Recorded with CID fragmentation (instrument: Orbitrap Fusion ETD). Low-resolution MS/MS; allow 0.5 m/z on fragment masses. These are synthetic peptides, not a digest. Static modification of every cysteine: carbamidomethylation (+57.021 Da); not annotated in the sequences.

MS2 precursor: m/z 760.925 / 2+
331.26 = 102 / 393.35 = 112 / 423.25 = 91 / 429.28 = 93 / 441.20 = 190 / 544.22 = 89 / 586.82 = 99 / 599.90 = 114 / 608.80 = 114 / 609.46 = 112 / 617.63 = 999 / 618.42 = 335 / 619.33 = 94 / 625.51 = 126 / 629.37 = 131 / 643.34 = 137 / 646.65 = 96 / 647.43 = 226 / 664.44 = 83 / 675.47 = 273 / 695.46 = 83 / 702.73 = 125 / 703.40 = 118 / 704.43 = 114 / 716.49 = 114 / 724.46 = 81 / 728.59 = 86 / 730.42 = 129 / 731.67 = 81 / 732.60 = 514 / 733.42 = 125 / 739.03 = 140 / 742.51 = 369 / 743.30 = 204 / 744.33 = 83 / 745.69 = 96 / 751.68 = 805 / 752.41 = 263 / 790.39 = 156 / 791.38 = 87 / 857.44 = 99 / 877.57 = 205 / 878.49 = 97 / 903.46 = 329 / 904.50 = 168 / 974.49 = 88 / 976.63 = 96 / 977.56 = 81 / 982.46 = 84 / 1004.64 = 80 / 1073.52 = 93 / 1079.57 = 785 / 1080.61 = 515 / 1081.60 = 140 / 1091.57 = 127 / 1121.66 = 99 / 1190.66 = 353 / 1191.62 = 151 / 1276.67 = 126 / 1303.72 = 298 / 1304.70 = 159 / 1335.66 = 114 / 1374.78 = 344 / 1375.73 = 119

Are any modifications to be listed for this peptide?
Yes, namely acetylation on the N-terminus.

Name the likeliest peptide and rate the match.
[Acetyl]-EDLSTLRFSVLAK
Probability: 0.85

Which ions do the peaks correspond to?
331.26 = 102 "y3" / 393.35 = 112 "?" / 423.25 = 91 "?" / 429.28 = 93 "?" / 441.20 = 190 "?" / 544.22 = 89 "?" / 586.82 = 99 "?" / 599.90 = 114 "?" / 608.80 = 114 "?" / 609.46 = 112 "?" / 617.63 = 999 "?" / 618.42 = 335 "?" / 619.33 = 94 "?" / 625.51 = 126 "?" / 629.37 = 131 "?" / 643.34 = 137 "?" / 646.65 = 96 "?" / 647.43 = 226 "y6-NH3" / 664.44 = 83 "y6" / 675.47 = 273 "y12^2" / 695.46 = 83 "?" / 702.73 = 125 "?" / 703.40 = 118 "?" / 704.43 = 114 "?" / 716.49 = 114 "?" / 724.46 = 81 "?" / 728.59 = 86 "?" / 730.42 = 129 "?" / 731.67 = 81 "?" / 732.60 = 514 "?" / 733.42 = 125 "?" / 739.03 = 140 "?" / 742.51 = 369 "?" / 743.30 = 204 "?" / 744.33 = 83 "?" / 745.69 = 96 "?" / 751.68 = 805 "precursor-H2O^2" / 752.41 = 263 "?" / 790.39 = 156 "?" / 791.38 = 87 "?" / 857.44 = 99 "b7" / 877.57 = 205 "?" / 878.49 = 97 "?" / 903.46 = 329 "?" / 904.50 = 168 "?" / 974.49 = 88 "?" / 976.63 = 96 "?" / 977.56 = 81 "?" / 982.46 = 84 "?" / 1004.64 = 80 "b8" / 1073.52 = 93 "b9-H2O" / 1079.57 = 785 "?" / 1080.61 = 515 "?" / 1081.60 = 140 "?" / 1091.57 = 127 "b9" / 1121.66 = 99 "y10" / 1190.66 = 353 "b10" / 1191.62 = 151 "b10+i" / 1276.67 = 126 "?" / 1303.72 = 298 "b11" / 1304.70 = 159 "b11+i" / 1335.66 = 114 "?" / 1374.78 = 344 "b12" / 1375.73 = 119 "b12+i"

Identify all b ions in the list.
b7, b8, b9, b10, b11 and b12.